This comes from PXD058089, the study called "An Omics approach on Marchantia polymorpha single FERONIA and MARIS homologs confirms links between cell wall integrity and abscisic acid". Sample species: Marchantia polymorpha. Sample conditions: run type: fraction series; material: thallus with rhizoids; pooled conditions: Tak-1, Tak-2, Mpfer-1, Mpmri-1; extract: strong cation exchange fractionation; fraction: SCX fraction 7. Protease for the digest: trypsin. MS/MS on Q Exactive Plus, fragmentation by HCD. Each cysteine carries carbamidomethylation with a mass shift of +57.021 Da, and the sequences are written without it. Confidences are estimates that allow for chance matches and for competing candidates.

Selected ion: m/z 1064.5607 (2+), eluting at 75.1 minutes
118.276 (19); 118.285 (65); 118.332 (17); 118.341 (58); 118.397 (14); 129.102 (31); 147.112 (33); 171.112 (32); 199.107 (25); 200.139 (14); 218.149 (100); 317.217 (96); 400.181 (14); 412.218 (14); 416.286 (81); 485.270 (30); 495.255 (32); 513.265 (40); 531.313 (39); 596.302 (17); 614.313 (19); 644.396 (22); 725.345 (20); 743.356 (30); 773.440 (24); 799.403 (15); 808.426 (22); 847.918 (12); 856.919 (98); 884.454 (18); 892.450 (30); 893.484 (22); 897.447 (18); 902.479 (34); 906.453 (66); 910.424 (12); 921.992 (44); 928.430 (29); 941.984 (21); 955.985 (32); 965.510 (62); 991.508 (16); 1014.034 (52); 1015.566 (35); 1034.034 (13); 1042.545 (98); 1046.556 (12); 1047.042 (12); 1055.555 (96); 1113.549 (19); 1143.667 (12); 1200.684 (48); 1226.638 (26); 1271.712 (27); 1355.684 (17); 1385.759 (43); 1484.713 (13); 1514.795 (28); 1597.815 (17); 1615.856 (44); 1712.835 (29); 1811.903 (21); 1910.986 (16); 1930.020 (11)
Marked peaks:
147.11,y1 +K
218.15,y2 +A
317.22,y3 +V
416.29,y4 +V
531.31,y5 +D
644.40,y6 +L
773.44,y7 +E
902.48,y8 +E
1015.57,y9 +I
1143.67,y10 +K
1200.68,y11 +G
1271.71,y12 +A
1385.76,y13 +N
1514.80,y14 +E
1615.86,y15 +T
808.43,y15(2+)
893.48,y17(2+) +GL
921.99,y18(2+) +G
1930.02,y19 +S
965.51,y19(2+)
1014.03,y20(2+) +P
199.11,b2 +TP
400.18,b5 +SGG
513.27,b6 +L
614.31,b7 +T
743.36,b8 +E
928.43,b10 +NA
1113.55,b12 +GK
1226.64,b13 +I
1355.68,b14 +E
1484.71,b15 +E
1597.82,b16 +L
799.40,b16(2+)
1712.84,b17 +D
856.92,b17(2+)
1811.90,b18 +V
906.45,b18(2+)
1910.99,b19 +V
955.99,b19(2+)
991.51,b20(2+) +A
129.10,y1-18
200.14,y2-18
495.26,b6-18
596.30,b7-18
725.35,b8-18
910.42,b10-18
847.92,b17-18(2+)
897.45,b18-18(2+)
171.11,a2
485.27,a6
1055.56,parent-18(2+)
412.22,internal PSGGL
Assignment: TPSGGLTENAGKIEELDVVAK [99%]
Elemental formula: C91H154N24O34
Theoretical neutral mass: 2127.1059 Da
Error: +0.4 ppm
Backbone bonds with an ion: 20 of 20
Protein: protein disulfide-isomerase (AXG93_763s1270, A0A176WRD3)
Order not fixed by the main ion series: none